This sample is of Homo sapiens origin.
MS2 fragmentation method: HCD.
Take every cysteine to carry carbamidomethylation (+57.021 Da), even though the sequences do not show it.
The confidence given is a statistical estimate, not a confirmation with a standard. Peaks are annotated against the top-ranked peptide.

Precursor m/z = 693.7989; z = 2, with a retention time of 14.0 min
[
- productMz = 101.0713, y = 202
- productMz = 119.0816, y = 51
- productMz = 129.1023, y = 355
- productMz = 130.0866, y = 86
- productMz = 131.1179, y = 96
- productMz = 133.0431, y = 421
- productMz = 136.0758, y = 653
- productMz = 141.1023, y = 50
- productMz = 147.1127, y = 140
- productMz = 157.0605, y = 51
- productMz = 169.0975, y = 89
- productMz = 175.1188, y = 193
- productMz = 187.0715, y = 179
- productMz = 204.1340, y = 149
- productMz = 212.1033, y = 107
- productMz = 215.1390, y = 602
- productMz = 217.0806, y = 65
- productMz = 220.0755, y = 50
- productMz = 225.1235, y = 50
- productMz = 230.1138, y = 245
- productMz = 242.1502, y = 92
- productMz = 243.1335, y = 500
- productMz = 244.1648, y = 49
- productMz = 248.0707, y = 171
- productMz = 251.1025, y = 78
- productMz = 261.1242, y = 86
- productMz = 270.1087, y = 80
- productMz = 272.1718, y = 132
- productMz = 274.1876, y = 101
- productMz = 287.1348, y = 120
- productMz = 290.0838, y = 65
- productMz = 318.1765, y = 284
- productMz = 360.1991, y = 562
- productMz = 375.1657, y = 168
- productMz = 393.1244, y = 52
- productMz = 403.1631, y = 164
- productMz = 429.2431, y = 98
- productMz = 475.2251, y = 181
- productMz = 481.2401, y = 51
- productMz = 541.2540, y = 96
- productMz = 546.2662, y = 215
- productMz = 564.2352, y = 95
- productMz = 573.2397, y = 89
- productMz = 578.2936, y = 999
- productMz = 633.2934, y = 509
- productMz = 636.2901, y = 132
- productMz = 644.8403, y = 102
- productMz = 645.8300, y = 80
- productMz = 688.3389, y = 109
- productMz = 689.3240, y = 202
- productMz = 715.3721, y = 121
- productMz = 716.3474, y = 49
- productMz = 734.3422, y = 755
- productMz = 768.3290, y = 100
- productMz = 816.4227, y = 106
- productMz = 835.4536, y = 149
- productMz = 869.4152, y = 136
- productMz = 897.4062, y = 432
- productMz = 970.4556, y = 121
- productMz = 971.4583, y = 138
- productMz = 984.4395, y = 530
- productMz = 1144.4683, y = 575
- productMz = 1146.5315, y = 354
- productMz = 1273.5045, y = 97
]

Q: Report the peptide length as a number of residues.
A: The peptide has 12 residues.

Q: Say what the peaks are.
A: imm(Q) at 101.07, imm(C(cam)) at 133.04, imm(Y) at 136.08, y1 at 175.12, int. AD at 187.07, a2 at 215.14, int. CS-CO at 220.08, b2-H2O at 225.12, b2 at 243.13, int. CS at 248.07, int. SY at 251.10, y3 at 360.20, a3 at 375.17, b3 at 403.16, y4 at 475.23, y5 at 546.27, y6 at 633.29, y7 at 734.34, y8 at 897.41, y9 at 984.44, y10 at 1144.47, y11 at 1273.50

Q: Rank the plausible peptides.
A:
1) IECSYTSADGQR [99%]

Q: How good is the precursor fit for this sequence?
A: The calculated m/z comes out at 693.8013, for an error of -3.5 ppm.

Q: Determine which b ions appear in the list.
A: b2 and b3.